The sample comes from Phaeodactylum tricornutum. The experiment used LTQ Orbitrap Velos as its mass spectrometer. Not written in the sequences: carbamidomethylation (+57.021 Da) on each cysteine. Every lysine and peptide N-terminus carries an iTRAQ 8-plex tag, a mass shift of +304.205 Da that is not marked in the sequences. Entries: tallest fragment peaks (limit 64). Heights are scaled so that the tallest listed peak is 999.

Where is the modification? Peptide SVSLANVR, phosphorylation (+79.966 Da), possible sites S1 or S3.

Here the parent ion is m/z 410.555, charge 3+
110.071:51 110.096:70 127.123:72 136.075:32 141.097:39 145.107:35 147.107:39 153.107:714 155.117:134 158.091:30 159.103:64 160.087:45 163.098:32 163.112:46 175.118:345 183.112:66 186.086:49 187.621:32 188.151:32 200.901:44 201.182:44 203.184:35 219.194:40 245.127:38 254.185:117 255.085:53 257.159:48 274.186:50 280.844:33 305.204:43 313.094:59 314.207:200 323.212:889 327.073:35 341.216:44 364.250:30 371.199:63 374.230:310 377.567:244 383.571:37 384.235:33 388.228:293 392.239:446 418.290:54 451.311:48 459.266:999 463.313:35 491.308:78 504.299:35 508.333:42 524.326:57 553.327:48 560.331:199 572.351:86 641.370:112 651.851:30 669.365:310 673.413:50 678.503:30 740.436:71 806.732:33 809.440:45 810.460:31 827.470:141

The fragment evidence, b1+ at 392.239 and b2+ at 491.308, agrees with S3 but not with S1. S3 is the site: SVS[Phospho]LANVR.

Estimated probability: 99%
Fragment matches:
* 158.091 = y1-NH3+
* 175.118 = y1+
* 257.159 = y2-NH3+
* 274.186 = y2+
* 364.250 = a1+
* 371.199 = y3-NH3+
* 388.228 = y3+
* 392.239 = b1+
* 459.266 = y4+
* 463.313 = a2+
* 491.308 = b2+
* 560.331 = b3-H3PO4+
* 572.351 = y5+
* 641.370 = y6-H3PO4+
* 673.413 = b4-H3PO4+
* 740.436 = y7-H3PO4+